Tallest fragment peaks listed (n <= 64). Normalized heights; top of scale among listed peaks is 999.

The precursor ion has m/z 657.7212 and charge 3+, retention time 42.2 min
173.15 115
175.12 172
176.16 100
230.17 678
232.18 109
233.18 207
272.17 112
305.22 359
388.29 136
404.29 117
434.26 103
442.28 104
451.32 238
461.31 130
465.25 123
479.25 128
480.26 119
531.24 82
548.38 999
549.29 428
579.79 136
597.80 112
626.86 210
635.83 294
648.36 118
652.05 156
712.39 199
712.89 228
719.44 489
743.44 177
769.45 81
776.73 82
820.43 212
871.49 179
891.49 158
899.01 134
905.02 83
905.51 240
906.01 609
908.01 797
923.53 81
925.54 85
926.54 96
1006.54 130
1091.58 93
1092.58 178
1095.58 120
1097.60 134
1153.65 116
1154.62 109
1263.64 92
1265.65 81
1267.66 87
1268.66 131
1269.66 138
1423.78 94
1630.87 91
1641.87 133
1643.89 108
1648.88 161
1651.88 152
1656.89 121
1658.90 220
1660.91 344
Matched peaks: 305.22 cleaved tag, 434.26 b1, 451.32 y1, 548.38 y2, 549.29 b2, 626.86 b6++, 648.36 b3, 652.05 precursor-NH3+++, 712.39 b8++, 712.89 b8++ isotope, 719.44 y4, 769.45 y9++, 891.49 y6, 1423.78 b8
Ranked matches:
#1 [TMTpro]-EDVK[TMTpro]GDGNPK[TMTpro], 99%
Modifications: a TMTpro tag on the N-terminus, a TMTpro tag on K4 and a TMTpro tag on K10
Molecular formula: C67[13C]21H146N16[15N]6O27
Bond coverage: 7 of 9
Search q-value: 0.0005
Protein's organism: Mus musculus
Measured neutral mass: 1970.142 Da
Order not shown by the fragments: G5-D6, G7-N8

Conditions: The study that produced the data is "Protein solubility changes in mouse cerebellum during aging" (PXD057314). The sample under study is from Mus musculus. Conditions of this sample: run type: fraction series; material: cerebellum; fraction: 64. Proteins were proteolysed with trypsin. Mass spectrometer: Orbitrap Exploris 480. Fragmentation method: HCD.